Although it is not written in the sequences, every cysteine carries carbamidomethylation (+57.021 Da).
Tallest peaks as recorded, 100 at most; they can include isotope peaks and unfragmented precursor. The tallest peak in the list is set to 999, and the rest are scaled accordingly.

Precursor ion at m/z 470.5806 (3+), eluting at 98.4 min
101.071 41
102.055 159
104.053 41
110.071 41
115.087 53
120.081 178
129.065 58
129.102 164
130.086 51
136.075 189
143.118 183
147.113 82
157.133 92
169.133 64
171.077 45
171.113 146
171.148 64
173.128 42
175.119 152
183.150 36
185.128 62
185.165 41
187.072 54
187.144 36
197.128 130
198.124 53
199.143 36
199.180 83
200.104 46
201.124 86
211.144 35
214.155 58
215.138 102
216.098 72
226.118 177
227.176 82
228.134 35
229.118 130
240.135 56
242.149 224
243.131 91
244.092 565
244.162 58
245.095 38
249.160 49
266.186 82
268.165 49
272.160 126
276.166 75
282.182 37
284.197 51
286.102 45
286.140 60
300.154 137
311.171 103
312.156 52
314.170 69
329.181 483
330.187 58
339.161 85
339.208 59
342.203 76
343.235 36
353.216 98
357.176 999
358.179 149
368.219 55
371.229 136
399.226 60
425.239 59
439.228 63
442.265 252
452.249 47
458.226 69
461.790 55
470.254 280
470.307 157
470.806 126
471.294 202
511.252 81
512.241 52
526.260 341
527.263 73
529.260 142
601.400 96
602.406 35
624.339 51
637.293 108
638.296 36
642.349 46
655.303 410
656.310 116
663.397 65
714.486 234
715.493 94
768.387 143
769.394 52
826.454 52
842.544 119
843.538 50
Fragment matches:
* 102.055 = E immonium
* 136.075 = Y immonium
* 175.119 = y1
* 216.098 = b2
* 276.166 = y2
* 311.171 = b3-H2O
* 312.156 = b3-NH3
* 314.170 = int. LEA
* 329.181 = b3
* 330.187 = b3 isotope
* 439.228 = y3
* 458.226 = b4
* 511.252 = b5-H2O
* 526.260 = y4
* 527.263 = y4 isotope
* 529.260 = b5
* 624.339 = b6-H2O
* 637.293 = y5-H2O
* 638.296 = y5-H2O isotope
* 642.349 = b6
* 655.303 = y5
* 656.310 = y5 isotope
* 768.387 = y6
* 769.394 = y6 isotope
Best candidate: NTLEAIIESYTR
Assignment confidence: high, 99%
Modified residues: none
Molecular formula: C61H100N16O22
Calculated mass: 1408.7198 Da
Precursor error: +0.1 ppm
Intensity explained: 28%
Bond coverage: 10 of 11
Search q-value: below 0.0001
Measured neutral mass: 1408.720 Da

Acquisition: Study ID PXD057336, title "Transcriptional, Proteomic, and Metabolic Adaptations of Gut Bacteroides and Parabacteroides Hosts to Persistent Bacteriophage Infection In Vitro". Proteolysis: trypsin. Acquisition details: instrument Orbitrap Exploris 480, fragmentation HCD.